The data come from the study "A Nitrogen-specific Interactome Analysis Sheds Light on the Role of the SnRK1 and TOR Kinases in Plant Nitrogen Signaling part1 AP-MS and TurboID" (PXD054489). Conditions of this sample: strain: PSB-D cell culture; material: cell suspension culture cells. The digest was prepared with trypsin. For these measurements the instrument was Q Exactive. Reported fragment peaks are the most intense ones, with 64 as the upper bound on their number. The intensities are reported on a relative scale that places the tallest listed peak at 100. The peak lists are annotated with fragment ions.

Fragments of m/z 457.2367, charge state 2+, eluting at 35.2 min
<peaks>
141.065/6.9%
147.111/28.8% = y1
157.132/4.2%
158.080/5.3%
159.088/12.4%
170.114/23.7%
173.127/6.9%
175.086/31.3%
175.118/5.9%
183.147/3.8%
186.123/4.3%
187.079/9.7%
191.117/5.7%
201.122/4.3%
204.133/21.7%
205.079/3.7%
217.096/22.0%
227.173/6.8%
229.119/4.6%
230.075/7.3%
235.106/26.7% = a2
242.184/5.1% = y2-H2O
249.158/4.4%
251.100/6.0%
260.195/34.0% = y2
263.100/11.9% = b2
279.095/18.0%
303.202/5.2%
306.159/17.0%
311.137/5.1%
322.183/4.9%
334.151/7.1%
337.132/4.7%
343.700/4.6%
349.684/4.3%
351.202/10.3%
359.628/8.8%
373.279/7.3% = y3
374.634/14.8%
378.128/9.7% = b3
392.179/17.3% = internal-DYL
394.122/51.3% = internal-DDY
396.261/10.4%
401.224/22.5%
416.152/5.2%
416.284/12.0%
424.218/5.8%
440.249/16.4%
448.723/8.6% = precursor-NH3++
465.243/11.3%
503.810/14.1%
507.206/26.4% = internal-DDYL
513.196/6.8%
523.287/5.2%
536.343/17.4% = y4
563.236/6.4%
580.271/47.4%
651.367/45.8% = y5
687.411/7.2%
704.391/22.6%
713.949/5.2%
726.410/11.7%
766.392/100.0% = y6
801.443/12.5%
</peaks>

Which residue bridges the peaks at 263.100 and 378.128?
For a gap of 115.028, the match is aspartate (D), with residue mass 115.027.

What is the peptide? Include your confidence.
FDDYLIK
Certainty: almost certain, 99%
Runners-up: n/a

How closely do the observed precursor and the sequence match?
The m/z calculates to 457.2369, so the error is -0.5 ppm.

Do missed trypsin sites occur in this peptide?
Count: 0.

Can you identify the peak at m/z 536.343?
You are looking at y4 at m/z 536.343, which corresponds to the last 4 residues (YLIK), charge 1+.

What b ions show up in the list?
b2 and b3.